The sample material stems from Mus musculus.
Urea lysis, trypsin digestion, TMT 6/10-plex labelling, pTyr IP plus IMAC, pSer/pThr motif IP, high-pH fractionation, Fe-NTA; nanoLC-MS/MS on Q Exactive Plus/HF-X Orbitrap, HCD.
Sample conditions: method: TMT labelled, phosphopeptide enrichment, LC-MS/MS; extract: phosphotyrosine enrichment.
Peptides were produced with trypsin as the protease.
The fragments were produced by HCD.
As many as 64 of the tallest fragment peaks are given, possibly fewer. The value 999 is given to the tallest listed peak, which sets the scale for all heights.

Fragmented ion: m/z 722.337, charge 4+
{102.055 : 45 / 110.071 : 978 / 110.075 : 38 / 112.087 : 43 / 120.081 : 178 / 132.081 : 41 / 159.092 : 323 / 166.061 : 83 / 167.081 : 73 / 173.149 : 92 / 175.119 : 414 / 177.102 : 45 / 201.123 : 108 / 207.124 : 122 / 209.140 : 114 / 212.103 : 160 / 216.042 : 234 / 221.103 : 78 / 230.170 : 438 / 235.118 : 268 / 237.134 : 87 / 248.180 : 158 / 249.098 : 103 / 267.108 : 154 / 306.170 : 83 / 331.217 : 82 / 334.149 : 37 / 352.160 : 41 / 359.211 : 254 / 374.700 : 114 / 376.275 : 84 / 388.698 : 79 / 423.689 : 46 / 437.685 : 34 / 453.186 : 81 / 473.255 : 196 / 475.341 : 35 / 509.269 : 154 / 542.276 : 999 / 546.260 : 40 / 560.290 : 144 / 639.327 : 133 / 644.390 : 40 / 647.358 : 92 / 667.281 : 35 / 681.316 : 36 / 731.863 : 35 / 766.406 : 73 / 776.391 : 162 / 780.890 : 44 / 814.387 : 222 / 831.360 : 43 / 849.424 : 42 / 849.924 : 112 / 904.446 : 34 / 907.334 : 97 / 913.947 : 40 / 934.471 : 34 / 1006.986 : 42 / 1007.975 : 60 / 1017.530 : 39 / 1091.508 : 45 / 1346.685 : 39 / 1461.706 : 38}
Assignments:
m/z 175.119: y1
m/z 904.446: y4
m/z 1017.530: y5
m/z 509.269: y5²⁺
m/z 1346.685: y8
m/z 1461.706: y9
m/z 780.890: y10²⁺
m/z 849.424: y11²⁺
m/z 913.947: y12²⁺
m/z 1006.986: y13²⁺
m/z 359.211: b1
m/z 473.255: b2
m/z 437.685: b5²⁺
m/z 644.390: y3-NH3
m/z 542.276: b3-H3PO4
m/z 639.327: b4-H3PO4
m/z 776.391: b5-H3PO4
m/z 388.698: b5-H3PO4²⁺
m/z 1091.508: b7-H3PO4
m/z 546.260: b7-H3PO4²⁺
m/z 207.124: int(PH-CO)
m/z 209.140: int(HV-CO)
m/z 235.118: int(PH)
m/z 237.134: int(HV)
m/z 249.098: int(EH-H2O)
m/z 267.108: int(EH)
m/z 352.160: int(HVD)
m/z 453.186: int(HWE)
m/z 102.055: E immonium
m/z 110.071: H immonium
m/z 112.087: R-NH3 immonium
m/z 159.092: W immonium
m/z 216.042: Y(ph) immonium
m/z 230.170: tag ion
Proposed sequence: (tmt)-ENS(ph)PHWEHVDLTDIY(ph)K(tmt)ER, probability 0.99
Calculated monoisotopic mass: 2885.3192 Da; Backbone bonds with an ion: 11 of 17; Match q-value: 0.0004; Organism: Mus musculus